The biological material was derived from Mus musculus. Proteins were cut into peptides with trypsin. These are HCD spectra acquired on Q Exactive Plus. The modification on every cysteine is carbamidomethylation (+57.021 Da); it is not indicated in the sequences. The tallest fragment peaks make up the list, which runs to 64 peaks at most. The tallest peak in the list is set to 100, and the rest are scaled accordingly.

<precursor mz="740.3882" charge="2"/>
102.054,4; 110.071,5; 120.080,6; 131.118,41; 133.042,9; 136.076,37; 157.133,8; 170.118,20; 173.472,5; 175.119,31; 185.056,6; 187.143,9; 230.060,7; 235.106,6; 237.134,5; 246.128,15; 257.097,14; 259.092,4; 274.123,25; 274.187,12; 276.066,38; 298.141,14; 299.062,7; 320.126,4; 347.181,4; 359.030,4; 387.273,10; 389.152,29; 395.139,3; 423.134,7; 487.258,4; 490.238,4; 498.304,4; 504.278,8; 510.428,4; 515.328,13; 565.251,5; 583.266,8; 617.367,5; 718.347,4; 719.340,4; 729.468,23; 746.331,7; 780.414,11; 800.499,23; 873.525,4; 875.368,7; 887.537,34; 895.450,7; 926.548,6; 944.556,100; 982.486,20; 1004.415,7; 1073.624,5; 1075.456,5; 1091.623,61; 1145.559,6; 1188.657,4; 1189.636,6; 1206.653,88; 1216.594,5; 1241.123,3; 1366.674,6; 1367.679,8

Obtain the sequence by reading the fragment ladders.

The neutral mass is 1478.762 Da for the 2+ precursor at m/z 740.3882.

The y ladder begins at 19.018 (water plus a proton) and is read from the C-terminus:
y1 175.119: +156.101 = R
y2 274.187: +99.068 = V
y3 387.273: +113.086 = L/I
y4 515.328: +128.055 = Q
y? 729.468: +214.140 = a gap consistent with L/I + T
y? 800.499: +71.031 = A
y? 887.537: +87.038 = S
y? 944.556: +57.019 = G
y? 1091.623: +147.067 = F
y? 1206.653: +115.030 = D
y? 1366.674: +160.021 = C(+57.02)
Interval from the last y ion to the full peptide (MH+): 113.10 = L/I

For the b series, read from the N-terminus and start from a proton (1.007):
b2 274.123: +273.116 = a gap consistent with C(+57.02) + L/I, or S + W
b3 389.152: +115.029 = D

Partial sequence: LCDFGSA<gap 214.140>QLVR. Read L as L or I.

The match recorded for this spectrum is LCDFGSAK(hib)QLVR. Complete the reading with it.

K(hib) weighs 214.132, for the gap of 214.140.
The peptide's calculated mass is 1478.755 Da.

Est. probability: 90%
Fragment assignments: 944.556 y8 | 1206.653 y10 | 1091.623 y9 | 276.066 internal-CD | 887.537 y7 | 175.119 y1 | 389.152 b3 | 274.123 b2 | 800.499 y6 | 729.468 y5 | 246.128 a2 | 515.328 y4 | 274.187 y2 | 387.273 y3 | 133.042 immonium C(cam) | 1367.679 y11 M+1 | 423.134 internal-CDF | 926.548 y8-H2O | 1366.674 y11 | 120.080 immonium F | 1189.636 y10-NH3 | 1073.624 y9-H2O | 498.304 y4-NH3 | 1188.657 y10-H2O | 320.126 internal-DFG